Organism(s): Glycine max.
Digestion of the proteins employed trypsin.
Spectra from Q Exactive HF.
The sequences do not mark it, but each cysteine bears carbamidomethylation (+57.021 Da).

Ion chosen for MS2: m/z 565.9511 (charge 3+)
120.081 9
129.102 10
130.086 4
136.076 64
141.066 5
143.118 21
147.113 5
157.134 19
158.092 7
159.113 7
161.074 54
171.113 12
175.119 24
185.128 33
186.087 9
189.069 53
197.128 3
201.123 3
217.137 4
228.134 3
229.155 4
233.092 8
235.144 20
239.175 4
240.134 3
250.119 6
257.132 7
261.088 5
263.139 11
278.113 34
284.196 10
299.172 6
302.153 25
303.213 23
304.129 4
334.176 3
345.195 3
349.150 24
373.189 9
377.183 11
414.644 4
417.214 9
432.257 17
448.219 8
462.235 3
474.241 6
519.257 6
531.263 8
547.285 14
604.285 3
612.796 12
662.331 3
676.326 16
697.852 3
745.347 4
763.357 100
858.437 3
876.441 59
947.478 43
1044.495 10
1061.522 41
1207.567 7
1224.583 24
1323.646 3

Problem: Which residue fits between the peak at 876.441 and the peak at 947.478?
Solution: Peak-to-peak difference 71.037; matches alanine (A), residue mass 71.037.

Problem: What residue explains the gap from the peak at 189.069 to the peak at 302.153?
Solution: The spacing comes out at 113.084. That corresponds to leucine or isoleucine (L/I), residue mass 113.084.

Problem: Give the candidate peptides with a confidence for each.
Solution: GMLAVYNALSEDEKR
Estimated confidence: 99%
Competing matches: nothing close

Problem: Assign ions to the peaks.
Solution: 136.08 (imm. Y), 143.12 (int(AV-CO)), 157.13 (int(LA-CO)), 158.09 (y1-NH3), 161.07 (a2), 171.11 (int(AV)), 175.12 (y1), 185.13 (int(LA)), 186.09 (int(NA)), 189.07 (b2), 201.12 (int(LS)), 235.14 (int(VY-CO)), 250.12 (int(YN-CO)), 263.14 (int(VY)), 278.11 (int(YN)), 284.20 (int(LAV)), 299.17 (int(NAL)), 302.15 (b3), 303.21 (y2), 334.18 (int(AVY)), 345.20 (a4), 349.15 (int(YNA)), 373.19 (b4), 377.18 (int(VYN)), 432.26 (y3), 448.22 (int(AVYN)), 462.24 (int(YNAL)), 474.24 (y8^2), 531.26 (y9^2), 547.29 (y4), 604.29 (y10-NH3^2), 612.80 (y10^2), 662.33 (y11^2), 676.33 (y5), 697.85 (y12^2), 745.35 (y6-H2O), 763.36 (y6), 858.44 (y7-H2O), 876.44 (y7), 947.48 (y8), 1044.50 (y9-NH3), 1061.52 (y9), 1207.57 (y10-NH3), 1224.58 (y10), 1323.65 (y11)

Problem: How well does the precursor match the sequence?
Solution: With a calculated m/z of 565.9505, the error comes to +1.0 ppm.